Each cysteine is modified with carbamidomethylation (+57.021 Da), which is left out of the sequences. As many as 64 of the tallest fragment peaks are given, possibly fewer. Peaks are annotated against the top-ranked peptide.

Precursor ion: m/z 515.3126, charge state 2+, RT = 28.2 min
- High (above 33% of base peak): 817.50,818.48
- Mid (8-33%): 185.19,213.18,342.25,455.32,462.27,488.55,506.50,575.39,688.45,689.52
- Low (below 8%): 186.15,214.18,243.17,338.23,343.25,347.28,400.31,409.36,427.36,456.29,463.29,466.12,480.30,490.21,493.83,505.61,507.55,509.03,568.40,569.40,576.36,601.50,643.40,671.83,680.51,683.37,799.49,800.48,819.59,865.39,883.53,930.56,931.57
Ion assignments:
- 347.28: y3
- 462.27: y4
- 575.39: y5
- 688.45: y6
- 817.50: y7
- 409.36: y7^2
- 930.56: y8
- 213.18: b2
- 342.25: b3
- 455.32: b4
- 568.40: b5
- 683.37: b6
- 883.53: b8
- 799.49: y7-H2O
- 400.31: y7-H2O^2
- 185.19: a2
- 427.36: a4
- 506.50: precursor-H2O^2
- 456.29: b4 iso1
- 463.29: y4 iso1
- 569.40: b5 iso1
- 576.36: y5 iso1
- 689.52: y6 iso1
- 818.48: y7 iso1
- 931.57: y8 iso1
Best match: VLEIIDTVK
Estimated confidence: 0.99
Modifications: none; Molecular formula: C47H84N10O15; Calculated monoisotopic mass: 1028.6118 Da; Explained intensity: 85%; Bond coverage: 7 of 8; Organism: Eubacterium limosum

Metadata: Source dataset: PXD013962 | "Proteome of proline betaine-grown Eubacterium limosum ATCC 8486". Taxon: Eubacterium limosum. Anaerobic cultures harvested at OD600 0.45; cryogrinding, RIPA and urea/thiourea lysis, TCA precipitation, trypsin digestion; 2D LC (high-pH C18, 8 fractions, then low-pH C18) on Orbitrap Fusion with CID/ETD ion-trap MS2. The sample: strain: ATCC 8486; material: cells; medium: defined medium with 50 mM proline betaine; treatment: growth substrate proline betaine. Peptides were generated by digestion with trypsin. Data acquired on Orbitrap Fusion. Fragment masses are of low resolution, good to about 0.5 m/z.